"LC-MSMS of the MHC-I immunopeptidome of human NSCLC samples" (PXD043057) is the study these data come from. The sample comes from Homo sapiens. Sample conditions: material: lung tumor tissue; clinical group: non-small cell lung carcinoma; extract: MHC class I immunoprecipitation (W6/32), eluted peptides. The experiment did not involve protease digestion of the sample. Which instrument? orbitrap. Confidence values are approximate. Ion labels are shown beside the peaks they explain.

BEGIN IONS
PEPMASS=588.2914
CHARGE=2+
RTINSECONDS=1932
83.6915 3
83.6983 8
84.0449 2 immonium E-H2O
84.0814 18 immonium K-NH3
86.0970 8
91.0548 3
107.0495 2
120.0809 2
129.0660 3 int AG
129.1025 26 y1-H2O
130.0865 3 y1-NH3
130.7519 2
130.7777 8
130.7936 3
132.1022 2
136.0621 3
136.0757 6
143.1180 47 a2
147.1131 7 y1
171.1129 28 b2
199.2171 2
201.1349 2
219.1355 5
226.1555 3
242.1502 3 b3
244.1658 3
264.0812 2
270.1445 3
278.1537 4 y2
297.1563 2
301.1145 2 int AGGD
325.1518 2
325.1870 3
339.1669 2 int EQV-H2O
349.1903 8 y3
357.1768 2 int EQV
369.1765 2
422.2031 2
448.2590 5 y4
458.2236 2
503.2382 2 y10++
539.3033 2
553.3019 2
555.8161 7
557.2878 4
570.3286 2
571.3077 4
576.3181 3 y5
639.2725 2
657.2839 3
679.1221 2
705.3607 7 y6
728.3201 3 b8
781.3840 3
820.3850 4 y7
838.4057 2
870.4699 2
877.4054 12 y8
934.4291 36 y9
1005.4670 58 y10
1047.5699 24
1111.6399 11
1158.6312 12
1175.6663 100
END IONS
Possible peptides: {"AVAGGDEQVAMK": "99%"}
PTMs: none | Chemical formula: C48H82N14O18S | Monoisotopic mass: 1174.5652 Da | Error: +2.6 ppm | Source protein: RanBP-type and C3HC4-type zinc finger-containing protein 1 (RBCK1, Q9BYM8) | Measured neutral mass: 1174.568 Da